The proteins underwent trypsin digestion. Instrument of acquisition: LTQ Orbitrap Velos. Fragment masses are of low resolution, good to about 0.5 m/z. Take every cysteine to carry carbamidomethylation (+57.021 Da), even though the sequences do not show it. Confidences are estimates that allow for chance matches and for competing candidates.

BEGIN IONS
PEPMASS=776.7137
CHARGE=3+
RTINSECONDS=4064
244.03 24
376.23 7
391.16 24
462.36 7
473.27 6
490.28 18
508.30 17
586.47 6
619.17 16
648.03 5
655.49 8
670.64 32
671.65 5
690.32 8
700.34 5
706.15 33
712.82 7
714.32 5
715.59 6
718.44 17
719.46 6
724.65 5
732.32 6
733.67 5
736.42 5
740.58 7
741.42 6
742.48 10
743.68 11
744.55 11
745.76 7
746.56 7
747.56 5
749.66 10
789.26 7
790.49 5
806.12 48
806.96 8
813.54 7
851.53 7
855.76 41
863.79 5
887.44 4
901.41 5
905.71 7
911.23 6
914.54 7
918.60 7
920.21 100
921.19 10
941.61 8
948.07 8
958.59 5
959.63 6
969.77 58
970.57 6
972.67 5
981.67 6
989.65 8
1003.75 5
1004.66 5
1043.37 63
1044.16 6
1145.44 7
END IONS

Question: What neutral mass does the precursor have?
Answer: The calculation (m/z − 1.00728) × 3 returns 2327.119 Da.

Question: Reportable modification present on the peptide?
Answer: No modification to report.

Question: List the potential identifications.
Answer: DQFVEVAEAPEATQASFPVHR - 99%

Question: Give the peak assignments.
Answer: b2 at 244.03, b3 at 391.16, b4-NH3 at 473.27, b4 at 490.28, y4 at 508.30, b5 at 619.17, y5 at 655.49, y12(2+) at 670.64, y13(2+) at 706.15, b6 at 718.44, b6 M+1 at 719.46, y6 at 742.48, b14-H2O(2+) at 749.66, y15(2+) at 806.12, y7 at 813.54, y16(2+) at 855.76, b8 at 918.60, y17(2+) at 920.21, y8 at 941.61, b18(2+) at 959.63, y18(2+) at 969.77, b9 at 989.65, y19(2+) at 1043.37

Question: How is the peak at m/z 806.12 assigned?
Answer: The peak at m/z 806.12 is y15(2+): the last 15 residues (AEAPEATQASFPVHR), charge 2+.

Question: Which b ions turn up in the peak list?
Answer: b2, b3, b4, b5, b6, b8, b9 and b18.